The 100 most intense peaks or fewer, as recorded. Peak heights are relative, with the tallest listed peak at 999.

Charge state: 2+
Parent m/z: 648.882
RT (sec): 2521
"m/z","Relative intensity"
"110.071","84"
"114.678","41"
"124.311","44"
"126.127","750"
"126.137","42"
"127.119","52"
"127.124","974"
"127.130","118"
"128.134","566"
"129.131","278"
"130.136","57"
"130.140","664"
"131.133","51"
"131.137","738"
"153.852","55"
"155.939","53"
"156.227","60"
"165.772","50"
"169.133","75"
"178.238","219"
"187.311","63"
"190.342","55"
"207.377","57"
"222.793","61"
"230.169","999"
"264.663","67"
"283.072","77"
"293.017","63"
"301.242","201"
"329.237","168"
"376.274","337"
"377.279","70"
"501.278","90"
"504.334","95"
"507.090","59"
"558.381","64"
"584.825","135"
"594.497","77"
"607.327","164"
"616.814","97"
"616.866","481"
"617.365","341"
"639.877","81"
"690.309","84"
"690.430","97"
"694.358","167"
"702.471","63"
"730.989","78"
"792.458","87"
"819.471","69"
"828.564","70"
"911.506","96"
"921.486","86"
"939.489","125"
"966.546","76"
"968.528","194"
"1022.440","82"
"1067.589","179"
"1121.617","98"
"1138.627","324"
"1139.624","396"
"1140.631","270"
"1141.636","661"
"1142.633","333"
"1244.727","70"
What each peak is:
126.127,tag reporter
127.119,tag reporter
127.124,tag reporter
127.130,tag reporter
128.134,tag reporter
129.131,tag reporter
130.136,tag reporter
130.140,tag reporter
131.133,tag reporter
131.137,tag reporter
230.169,tag ion
301.242,a1+
329.237,b1+
376.274,y1+
377.279,y1+ iso1
504.334,y2+
607.327,b3+
639.877,precursor-H2O++
690.430,y4+
921.486,b6+
968.528,y6+
Sequence: [TMT6plex]-VYDVSQK[TMT6plex]
Assignment confidence: fairly high, 85%
Could also be: another sequence or form, very low, 15%
Cleavages seen: 4 of 6
From protein: Ceramide-1-phosphate transfer protein (CPTP, A0ABI8AKI2)
Location: 202-208
Species: Felis catus
Precursor neutral mass: 1295.749 Da

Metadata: organism=Felis catus. Conditions of this sample: material: kidney cortex. Proteins were cut into peptides with trypsin. The mass spectrometer used for acquisition was Orbitrap Fusion Lumos.